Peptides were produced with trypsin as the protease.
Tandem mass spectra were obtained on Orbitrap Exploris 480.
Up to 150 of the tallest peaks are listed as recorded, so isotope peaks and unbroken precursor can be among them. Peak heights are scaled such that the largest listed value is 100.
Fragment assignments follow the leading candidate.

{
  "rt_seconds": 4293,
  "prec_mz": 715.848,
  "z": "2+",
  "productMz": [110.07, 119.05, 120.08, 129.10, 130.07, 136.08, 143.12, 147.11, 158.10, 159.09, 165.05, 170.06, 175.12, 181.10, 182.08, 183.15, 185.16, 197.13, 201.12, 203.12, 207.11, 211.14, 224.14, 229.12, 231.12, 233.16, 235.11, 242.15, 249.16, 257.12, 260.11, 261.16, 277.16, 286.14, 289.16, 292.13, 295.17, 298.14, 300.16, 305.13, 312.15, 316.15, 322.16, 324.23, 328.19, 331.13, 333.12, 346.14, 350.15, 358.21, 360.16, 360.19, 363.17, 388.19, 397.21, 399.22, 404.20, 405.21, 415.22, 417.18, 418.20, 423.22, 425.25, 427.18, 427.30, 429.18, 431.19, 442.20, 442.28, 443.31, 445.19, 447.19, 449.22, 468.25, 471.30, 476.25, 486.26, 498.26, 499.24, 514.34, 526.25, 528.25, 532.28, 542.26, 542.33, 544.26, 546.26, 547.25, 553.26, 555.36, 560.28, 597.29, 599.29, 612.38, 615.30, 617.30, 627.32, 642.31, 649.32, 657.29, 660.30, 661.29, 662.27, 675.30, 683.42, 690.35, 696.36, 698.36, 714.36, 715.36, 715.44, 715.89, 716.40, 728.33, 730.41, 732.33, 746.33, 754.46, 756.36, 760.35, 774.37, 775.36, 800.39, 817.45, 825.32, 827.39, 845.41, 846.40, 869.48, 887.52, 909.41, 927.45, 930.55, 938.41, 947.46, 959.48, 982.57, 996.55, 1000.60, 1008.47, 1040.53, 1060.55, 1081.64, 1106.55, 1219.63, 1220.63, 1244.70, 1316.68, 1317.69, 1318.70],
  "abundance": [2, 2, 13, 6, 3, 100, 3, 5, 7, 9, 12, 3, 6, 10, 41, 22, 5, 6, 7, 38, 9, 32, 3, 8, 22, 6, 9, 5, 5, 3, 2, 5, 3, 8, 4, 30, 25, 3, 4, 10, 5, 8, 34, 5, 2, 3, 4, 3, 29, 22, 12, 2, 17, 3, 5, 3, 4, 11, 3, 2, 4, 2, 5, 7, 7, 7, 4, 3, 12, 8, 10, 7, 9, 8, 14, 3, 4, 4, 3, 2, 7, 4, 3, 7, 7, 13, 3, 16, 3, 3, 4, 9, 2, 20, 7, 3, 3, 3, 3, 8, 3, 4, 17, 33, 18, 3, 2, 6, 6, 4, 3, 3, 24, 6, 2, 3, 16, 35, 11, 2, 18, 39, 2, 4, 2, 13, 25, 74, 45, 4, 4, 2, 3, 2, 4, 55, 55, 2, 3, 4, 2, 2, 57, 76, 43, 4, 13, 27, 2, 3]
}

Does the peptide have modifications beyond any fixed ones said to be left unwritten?
No, there is none to report.

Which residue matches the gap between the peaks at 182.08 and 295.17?
Delta = 113.09; match: leucine or isoleucine (L/I) (residue mass 113.08).

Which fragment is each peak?
y1 +Y 182.08; y2 +L 295.17; y3 +Q 423.22; b2 +MV 231.12; b3 +E 360.16; b4 +S 447.19; b5 +L 560.28; b6 +D 675.30; b7 +V 774.37; b8 +A 845.41; b9 +Y 1008.47; y2-H2O 277.16; y3-H2O 405.21; b4-H2O 429.18; b5-H2O 542.26; b6-H2O 657.29; b7-H2O 756.36; b8-H2O 827.39; a2 203.12; a5 532.28; internal-DVA 286.14; internal-VES-H2O 298.14; internal-VES 316.15; internal-LDV 328.19; internal-AYQ 363.17; internal-LDVA 399.22; internal-SLDV 415.22; internal-ESLD 445.19; internal-AYQL 476.25; imm(Y) 136.08

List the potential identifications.
MVESLDVAYQLY 99%

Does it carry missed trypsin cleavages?
None.